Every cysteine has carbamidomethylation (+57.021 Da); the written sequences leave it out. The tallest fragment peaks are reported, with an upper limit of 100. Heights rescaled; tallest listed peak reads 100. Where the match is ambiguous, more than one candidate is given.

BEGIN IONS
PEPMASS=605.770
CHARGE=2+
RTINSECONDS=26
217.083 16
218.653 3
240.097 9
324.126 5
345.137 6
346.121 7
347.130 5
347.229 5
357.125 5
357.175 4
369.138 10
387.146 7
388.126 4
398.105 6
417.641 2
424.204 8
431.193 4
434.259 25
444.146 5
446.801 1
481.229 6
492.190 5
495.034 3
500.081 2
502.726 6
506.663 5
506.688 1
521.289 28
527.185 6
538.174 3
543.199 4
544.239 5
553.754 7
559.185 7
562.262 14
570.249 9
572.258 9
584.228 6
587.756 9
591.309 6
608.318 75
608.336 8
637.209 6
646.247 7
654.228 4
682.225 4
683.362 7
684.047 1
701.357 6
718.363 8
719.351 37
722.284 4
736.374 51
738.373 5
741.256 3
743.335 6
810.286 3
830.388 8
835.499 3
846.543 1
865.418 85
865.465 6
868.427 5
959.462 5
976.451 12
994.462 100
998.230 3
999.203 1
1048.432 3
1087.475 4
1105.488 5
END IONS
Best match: SEEEQSSSSLK
Confidence: confident
Close rivals: n/a
Formula: C47H79N13O24 | Cleavages seen: 8 of 10 | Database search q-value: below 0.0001 | Precursor neutral mass: 1209.525 Da
Annotation:
ion	m/z
y9	994.462
y8	865.418
y6	608.318
y7	736.374
y7-NH3	719.351
y5	521.289
y4	434.259
b2	217.083
y10 2+	562.262
y9-H2O	976.451
int(EEQ-H2O)	369.138
y8-H2O 2+	424.204
y7-H2O	718.363
b3	346.121
int(EEQ)	387.146
y10-NH3 2+	553.754
int(EQS)	345.137
y6-NH3	591.309
y3	347.229
y10-H2O	1105.488

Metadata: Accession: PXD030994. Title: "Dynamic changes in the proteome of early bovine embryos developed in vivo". This sample is of Bos taurus origin. Digestion: trypsin. Source instrument: timsTOF Pro.